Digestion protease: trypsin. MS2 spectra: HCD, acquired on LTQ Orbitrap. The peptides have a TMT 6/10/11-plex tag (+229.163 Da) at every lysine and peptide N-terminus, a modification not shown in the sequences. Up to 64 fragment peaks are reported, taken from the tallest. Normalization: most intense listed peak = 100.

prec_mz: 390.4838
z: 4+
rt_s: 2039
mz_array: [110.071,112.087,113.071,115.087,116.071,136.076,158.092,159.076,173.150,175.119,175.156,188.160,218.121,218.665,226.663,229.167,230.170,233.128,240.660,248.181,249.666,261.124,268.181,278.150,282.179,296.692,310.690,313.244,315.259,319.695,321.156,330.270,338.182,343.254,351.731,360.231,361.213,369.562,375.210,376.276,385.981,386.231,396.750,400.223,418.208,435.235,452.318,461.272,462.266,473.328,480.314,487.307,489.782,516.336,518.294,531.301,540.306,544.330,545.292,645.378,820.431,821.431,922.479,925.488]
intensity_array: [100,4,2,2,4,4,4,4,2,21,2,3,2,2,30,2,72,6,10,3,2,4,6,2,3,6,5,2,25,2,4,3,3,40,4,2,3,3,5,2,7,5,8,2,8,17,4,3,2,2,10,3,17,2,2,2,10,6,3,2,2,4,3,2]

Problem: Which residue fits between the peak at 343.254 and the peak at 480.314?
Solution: That is a gap of 137.060, so it matches histidine (H) (residue mass 137.059).

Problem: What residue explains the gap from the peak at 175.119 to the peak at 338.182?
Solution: A residue mass of 163.063, that of tyrosine (Y), matches the observed gap of 163.063.

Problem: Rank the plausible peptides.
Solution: IHTGEKPYR
Conf.: 85%
Next best: LHTGEKPYR (prob. 10%)
The I/L forms fit the peaks equally well.

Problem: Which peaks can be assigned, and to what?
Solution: 175.119 (y(1)) | 338.182 (y(2)) | 435.235 (y(3)) | 218.121 (y(3)(2+)) | 396.750 (y(4)(2+)) | 461.272 (y(5)(2+)) | 489.782 (y(6)(2+)) | 540.306 (y(7)(2+)) | 343.254 (b(1)) | 480.314 (b(2)) | 240.660 (b(2)(2+)) | 319.695 (b(4)(2+)) | 158.092 (y(1)-17) | 321.156 (y(2)-17) | 418.208 (y(3)-17) | 531.301 (y(7)-18(2+)) | 282.179 (b(3)-18(2+)) | 310.690 (b(4)-18(2+)) | 375.210 (b(5)-18(2+)) | 315.259 (a(1)) | 452.318 (a(2)) | 385.981 (precursor-18(4+)) | 386.231 (precursor-17(4+)) | 159.076 (internal-TG) | 233.128 (internal-PY-28) | 261.124 (internal-PY) | 487.307 (internal-EK) | 544.330 (internal-GEK) | 645.378 (internal-TGEK) | 110.071 (immonium H) | 112.087 (immonium R-17) | 136.076 (immonium Y) | 230.170 (intact tag)

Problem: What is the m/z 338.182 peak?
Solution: m/z 338.182 is due to y(2), that is, the last 2 residues (YR), charge 1+.

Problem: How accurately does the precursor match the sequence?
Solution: With a calculated m/z of 390.4831, the error comes to +1.8 ppm.

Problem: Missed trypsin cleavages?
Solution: Zero.